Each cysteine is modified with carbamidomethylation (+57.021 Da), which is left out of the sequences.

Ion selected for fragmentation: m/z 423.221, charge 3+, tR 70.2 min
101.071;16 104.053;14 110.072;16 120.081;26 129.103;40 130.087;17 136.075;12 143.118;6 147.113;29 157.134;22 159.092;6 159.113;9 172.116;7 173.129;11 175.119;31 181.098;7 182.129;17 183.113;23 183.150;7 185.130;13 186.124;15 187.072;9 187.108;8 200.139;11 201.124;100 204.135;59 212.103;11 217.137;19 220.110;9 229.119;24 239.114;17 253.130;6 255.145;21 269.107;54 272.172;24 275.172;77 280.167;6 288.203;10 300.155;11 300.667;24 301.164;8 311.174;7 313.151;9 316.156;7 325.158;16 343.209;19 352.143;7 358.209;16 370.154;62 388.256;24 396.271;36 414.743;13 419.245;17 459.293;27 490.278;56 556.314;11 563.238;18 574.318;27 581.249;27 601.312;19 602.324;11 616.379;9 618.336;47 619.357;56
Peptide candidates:
#1 MHTPNLDALAGK, secure
Modified residues: none
Matched intensity: 40%
Backbone bonds with an ion: 9 of 11
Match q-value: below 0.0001
Order not shown by the fragments: M1-H2, P4-N5
Fragment matches: imm(M) = 104.053 | imm(H) = 110.072 | y1-H2O = 129.103 | y1-NH3 = 130.087 | y1 = 147.113 | y2-H2O = 186.124 | y2-NH3 = 187.108 | y2 = 204.135 | b2 = 269.107 | y3 = 275.172 | internal-LDA = 300.155 | internal-TPN = 313.151 | b3-H2O = 352.143 | b3 = 370.154 | y4 = 388.256 | y5 = 459.293 | y6-H2O = 556.314 | b5-H2O = 563.238 | y6 = 574.318 | b5 = 581.249

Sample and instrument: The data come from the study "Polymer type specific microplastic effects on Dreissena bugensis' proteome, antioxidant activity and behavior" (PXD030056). Sample species: Dreissena rostriformis bugensis. Quagga mussels (Dreissena bugensis) were exposed for nine days to microplastic particles of polyamide, polyethylene terephthalate, polystyrene or polylactic acid, or to ground mussel shell as a natural particle control. Behaviour, antioxidant enzyme activity and the digestive gland proteome were compared between exposure groups. Recorded for this sample: material: digestive gland. enzyme=trypsin. MS instrument: Q Exactive HF-X.